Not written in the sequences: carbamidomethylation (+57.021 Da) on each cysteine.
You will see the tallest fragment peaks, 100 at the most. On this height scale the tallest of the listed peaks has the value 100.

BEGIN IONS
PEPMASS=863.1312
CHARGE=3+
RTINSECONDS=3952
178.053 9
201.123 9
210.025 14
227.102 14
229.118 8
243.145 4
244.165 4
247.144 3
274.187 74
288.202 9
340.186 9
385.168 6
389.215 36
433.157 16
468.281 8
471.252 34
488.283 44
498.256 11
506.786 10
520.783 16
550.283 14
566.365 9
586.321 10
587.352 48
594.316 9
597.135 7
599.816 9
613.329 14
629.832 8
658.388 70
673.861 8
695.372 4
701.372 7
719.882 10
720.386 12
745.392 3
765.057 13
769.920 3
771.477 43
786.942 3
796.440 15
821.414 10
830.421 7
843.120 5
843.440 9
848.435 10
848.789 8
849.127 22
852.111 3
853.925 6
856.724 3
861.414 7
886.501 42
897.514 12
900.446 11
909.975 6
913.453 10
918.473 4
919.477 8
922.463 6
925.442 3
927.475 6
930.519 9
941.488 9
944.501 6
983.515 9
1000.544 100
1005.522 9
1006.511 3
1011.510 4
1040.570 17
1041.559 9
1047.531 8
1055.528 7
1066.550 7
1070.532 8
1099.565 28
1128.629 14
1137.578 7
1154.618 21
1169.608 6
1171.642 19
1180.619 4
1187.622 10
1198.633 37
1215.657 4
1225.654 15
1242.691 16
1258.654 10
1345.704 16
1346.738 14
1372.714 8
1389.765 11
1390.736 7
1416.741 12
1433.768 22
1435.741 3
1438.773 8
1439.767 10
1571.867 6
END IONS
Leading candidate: SAPELKTGISDVFAK[Carbamyl]NDLAVVDVR
Est. probability: 90%
PTMs: carbamylation on K15
Theoretical neutral mass: 2586.3653 Da
Precursor error: +2.5 ppm
Intensity explained: 61%
Cleavages seen: 15 of 23
Protein's organism: Homo sapiens
Order taken from the database: S1-E4, K6-I9, S10-D11, V23-R24
Peak annotations: y2 274.187, y3 389.215, y4 488.283, y5 587.352, y6 658.388, y7 771.477, y8 886.501, y9 1000.544, y10 1171.642, y10²⁺ 586.321, y11 1242.691, y12 1389.765, y12²⁺ 695.372, b4 385.168, b5 498.256, b9 897.514, b11 1099.565, b11²⁺ 550.283, b12 1198.633, b12²⁺ 599.816, b13 1345.704, b14 1416.741, y4-NH3 471.252, y9-NH3 983.515, y10-NH3 1154.618, y11-NH3 1225.654, y11-NH3²⁺ 613.329, y12-NH3 1372.714, b12-H2O 1180.619, b17-NH3²⁺ 900.446, b20-H2O²⁺ 1041.559, internal IS 201.123, internal PE 227.102, internal DL 229.118, internal AK[Carbamyl] 243.145, internal VF 247.144, internal PEL 340.186, internal PELK 468.281

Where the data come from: Sample source (organism): Homo sapiens. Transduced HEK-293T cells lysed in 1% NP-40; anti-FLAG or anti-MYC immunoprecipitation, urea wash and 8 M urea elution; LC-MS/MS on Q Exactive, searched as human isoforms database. Sample details: strain: HEK-293T; material: cells. Protease used: trypsin. Instrument: Q Exactive (fragmentation by HCD).